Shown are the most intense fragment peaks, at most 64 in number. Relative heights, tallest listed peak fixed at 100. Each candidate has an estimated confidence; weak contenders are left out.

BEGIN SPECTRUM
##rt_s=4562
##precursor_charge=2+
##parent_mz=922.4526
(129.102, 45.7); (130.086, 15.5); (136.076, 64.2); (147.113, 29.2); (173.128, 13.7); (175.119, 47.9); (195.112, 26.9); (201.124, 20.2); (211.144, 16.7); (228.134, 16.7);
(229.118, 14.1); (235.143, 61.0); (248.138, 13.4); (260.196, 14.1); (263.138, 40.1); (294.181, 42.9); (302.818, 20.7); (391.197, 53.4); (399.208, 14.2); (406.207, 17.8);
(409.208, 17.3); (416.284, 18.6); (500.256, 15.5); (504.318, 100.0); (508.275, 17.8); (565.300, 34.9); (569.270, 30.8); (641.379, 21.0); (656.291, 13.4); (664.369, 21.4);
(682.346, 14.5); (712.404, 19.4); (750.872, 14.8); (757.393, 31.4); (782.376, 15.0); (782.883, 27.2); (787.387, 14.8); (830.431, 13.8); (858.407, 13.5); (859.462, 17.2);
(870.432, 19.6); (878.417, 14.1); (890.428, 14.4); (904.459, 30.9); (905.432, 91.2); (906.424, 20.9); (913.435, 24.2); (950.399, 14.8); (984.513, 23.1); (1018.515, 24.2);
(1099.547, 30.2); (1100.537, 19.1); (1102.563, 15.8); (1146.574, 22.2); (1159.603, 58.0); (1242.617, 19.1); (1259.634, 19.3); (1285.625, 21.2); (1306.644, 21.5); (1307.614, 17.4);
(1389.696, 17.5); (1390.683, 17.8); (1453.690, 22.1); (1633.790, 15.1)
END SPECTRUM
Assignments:
mz,ion
129.102,y1-H2O
130.086,y1-NH3
136.076,imm Y
147.113,y1
235.143,a2
263.138,b2
294.181,y2
391.197,b3
504.318,y4
641.379,y5
712.404,y6
782.883,y13-NH3++
913.435,precursor-H2O++
1159.603,y10
1306.644,y11
1453.690,y12
1633.790,b14-CH4SO
Assignment: YVQFM[+15.9949]GGWFAHPIFK
Confidence: 99%
Mods: oxidation on M5 | Elemental formula: C92H122N20O19S | Calculated mass: 1842.8916 Da | Explained intensity: 40% | Bonds covered: 9 of 14 | Protein: Lactase/phlorizin hydrolase (Lct, F8VPT3) | Position in protein: 1624-1638 | Protein's organism: Mus musculus

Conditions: The sample material stems from Mus musculus. Experimental condition: strain: C57BL/6; material: jejunum enterocytes. Proteins were cut into peptides with trypsin. The spectra were recorded with HCD fragmentation.